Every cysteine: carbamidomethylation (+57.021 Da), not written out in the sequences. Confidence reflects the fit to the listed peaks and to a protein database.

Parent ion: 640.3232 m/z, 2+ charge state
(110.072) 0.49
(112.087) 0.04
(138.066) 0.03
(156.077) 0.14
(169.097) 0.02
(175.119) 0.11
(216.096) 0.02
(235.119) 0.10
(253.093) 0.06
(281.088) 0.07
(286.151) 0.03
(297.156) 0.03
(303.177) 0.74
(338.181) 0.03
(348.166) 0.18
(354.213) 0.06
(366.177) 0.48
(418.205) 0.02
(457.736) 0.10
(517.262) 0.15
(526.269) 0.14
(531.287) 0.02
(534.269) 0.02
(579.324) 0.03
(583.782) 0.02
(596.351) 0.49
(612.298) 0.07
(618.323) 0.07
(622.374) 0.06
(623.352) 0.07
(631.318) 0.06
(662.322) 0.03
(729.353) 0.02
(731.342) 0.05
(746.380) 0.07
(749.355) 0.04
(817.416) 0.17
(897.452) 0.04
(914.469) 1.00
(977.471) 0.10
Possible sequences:
1. LDHPAQSIDQR (prob. 99%)
PTMs: none
Molecular formula: C53H86N18O19
Error: +0.1 ppm
Explained intensity: 82%
Bonds covered: 10 of 10
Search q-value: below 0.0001
Protein match: Oxygenase subunit protein (FRAAL1810, Q0RPR9)
Residues: 94-104
Species: Frankia alni
Observed mass: 1278.632 Da
Ions assigned: y1 (175.12), y2 (303.18), y3 (418.21), y4 (531.29), y5 (618.32), y6 (746.38), y7 (817.42), y8 (914.47), y8²⁺ (457.74), y9²⁺ (526.27), y10²⁺ (583.78), b3 (366.18), b5 (534.27), b6 (662.32), b7 (749.36), b9 (977.47), y2-NH3 (286.15), y6-NH3 (729.35), y9-H2O²⁺ (517.26), b3-H2O (348.17), b7-H2O (731.34), a3 (338.18), precursor-H2O²⁺ (631.32), int(PA) (169.10), int(HP) (235.12), int(DH) (253.09), int(PAQ) (297.16), int(PAQSID) (612.30), imm(H) (110.07), imm(R-NH3) (112.09)

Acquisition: In terms of species, the sample is from Frankia alni ACN14a. The protease here was trypsin. Measurements were performed with Q Exactive as the instrument.